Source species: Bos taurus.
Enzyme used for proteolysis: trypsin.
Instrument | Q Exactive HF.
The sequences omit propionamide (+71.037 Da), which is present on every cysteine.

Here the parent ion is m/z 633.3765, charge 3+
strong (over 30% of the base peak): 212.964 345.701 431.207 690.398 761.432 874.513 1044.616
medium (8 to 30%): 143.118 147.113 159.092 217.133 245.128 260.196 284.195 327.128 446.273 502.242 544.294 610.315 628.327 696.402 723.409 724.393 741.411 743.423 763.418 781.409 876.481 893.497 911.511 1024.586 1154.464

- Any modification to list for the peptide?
  No modifications to list.

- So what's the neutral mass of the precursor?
  1897.108 Da, calculated as (m/z − 1.00728) × 3.

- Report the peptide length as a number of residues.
  17 residues in total.

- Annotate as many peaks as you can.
  147.113: y1 +K
260.196: y2 +L
446.273: y3 +W
690.398: y5 +PF
345.701: y5 2+
761.432: y6 +A
874.513: y7 +I
1044.616: y9 +GI
284.195: b3 +IGL
628.327: b6 +NET
741.411: b7 +L
911.511: b9 +LG
1024.586: b10 +I
610.315: b6-H2O
723.409: b7-H2O
724.393: b7-NH3
893.497: b9-H2O
143.118: a2
217.133: PF-CO internal
245.128: PF internal
431.207: PFW internal
502.242: APFW internal
159.092: imm W

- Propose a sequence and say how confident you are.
  IGLNETLLGIIAPFWLK (secure)

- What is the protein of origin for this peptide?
  Enoyl-CoA delta isomerase 1, mitochondrial (ECI1, F1MTT7), residues 175 to 191 (not unique: other genes encoding it, 1).

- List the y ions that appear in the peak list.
  y1, y2, y3, y5, y6, y7 and y9.